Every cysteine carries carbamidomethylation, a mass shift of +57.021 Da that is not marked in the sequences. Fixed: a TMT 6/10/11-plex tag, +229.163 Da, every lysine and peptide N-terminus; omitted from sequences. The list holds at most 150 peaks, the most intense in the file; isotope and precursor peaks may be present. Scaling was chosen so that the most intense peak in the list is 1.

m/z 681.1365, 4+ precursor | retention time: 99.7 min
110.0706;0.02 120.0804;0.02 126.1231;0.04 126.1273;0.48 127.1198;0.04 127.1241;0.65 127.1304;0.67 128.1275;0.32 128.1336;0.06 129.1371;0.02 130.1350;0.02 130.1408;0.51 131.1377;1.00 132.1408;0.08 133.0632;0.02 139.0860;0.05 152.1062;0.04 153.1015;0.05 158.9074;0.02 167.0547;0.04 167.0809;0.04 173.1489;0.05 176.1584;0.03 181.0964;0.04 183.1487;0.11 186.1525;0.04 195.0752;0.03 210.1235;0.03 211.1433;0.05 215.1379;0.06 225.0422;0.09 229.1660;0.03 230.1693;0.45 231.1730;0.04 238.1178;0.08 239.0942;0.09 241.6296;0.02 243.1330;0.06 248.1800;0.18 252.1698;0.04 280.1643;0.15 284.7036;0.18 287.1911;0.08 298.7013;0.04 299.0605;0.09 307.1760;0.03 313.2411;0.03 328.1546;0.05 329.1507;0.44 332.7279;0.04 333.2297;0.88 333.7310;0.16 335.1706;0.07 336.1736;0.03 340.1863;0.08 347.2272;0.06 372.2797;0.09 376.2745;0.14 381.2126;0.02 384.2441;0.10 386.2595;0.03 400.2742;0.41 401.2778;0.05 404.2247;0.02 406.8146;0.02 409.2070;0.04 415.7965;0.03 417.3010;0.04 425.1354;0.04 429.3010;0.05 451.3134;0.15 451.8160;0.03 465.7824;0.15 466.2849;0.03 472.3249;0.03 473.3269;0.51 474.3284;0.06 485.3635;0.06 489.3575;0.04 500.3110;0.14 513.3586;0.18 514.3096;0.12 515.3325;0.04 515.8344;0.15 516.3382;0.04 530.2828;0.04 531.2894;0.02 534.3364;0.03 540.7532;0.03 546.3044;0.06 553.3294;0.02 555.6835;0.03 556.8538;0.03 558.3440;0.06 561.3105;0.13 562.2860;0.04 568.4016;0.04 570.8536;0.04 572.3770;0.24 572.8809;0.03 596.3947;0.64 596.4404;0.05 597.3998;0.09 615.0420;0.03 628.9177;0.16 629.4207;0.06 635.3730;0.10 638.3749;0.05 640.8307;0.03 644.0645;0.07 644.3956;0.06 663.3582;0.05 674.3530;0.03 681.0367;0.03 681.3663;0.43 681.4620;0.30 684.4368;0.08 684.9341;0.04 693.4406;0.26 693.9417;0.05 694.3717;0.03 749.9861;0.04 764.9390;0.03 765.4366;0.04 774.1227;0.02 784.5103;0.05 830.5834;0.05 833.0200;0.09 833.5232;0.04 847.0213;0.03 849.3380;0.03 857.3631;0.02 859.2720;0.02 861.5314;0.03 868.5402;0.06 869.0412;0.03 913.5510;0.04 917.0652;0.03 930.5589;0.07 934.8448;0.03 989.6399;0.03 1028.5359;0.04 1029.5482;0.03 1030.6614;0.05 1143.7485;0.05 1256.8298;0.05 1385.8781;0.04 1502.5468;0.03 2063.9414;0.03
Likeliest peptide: GLLT[Phospho]PPAS[Phospho]PLELLEAKPK
Match confidence: 99%
Modified residues: phosphorylation on T4 and phosphorylation on S8
Formula: C111[13C]12H210N23[15N]3O37P2
Bonds covered: 13 of 17
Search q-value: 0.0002
Protein match: Krueppel-like factor 2 (KLF2, Q9Y5W3)
Residues: 241-258
Protein's organism: Homo sapiens
Order not shown by the fragments: P5-P9
Fragment matches: y1 376.2745; y2 473.3269; y3 830.5834; y3^2 415.7965; y4^2 451.3134; y5 1030.6614; y5^2 515.8344; y6 1143.7485; y6^2 572.3770; y7 1256.8298; y7^2 628.9177; y8 1385.8781; y8^2 693.4406; y9^2 749.9861; b1 287.1911; b2 400.2742; b3 513.3586; b4 694.3717; y8-H2O^2 684.4368; y11-H3PO4^2 833.0200; y12-H3PO4^2 868.5402; y13-H3PO4^2 917.0652; b4-H3PO4 596.3947; b7-H3PO4 861.5314; b8-H3PO4 1028.5359; a2 372.2797; a3 485.3635; int(PLE) 340.1863; int(EAK) 558.3440; whole tag 230.1693; reporter 126.1231; reporter 126.1273; reporter 127.1198; reporter 127.1241; reporter 127.1304; reporter 128.1275; reporter 128.1336; reporter 129.1371; reporter 130.1350; reporter 130.1408; reporter 131.1377; reporter+i 132.1408; whole tag+i 231.1730; b2+i 401.2778; y4^2+i 451.8160; y2+i 474.3284; y5^2+i 516.3382; y6^2+i 572.8809; b4-H3PO4+i 597.3998; y7^2+i 629.4207; y8-H2O^2+i 684.9341; y8^2+i 693.9417; y11-H3PO4^2+i 833.5232; y12-H3PO4^2+i 869.0412; b8-H3PO4+i 1029.5482

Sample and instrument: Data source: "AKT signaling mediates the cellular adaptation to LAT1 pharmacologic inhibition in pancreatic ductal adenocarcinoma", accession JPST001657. Source species: Homo sapiens. Peptides were generated by digestion with trypsin. Spectra were acquired on Q Exactive.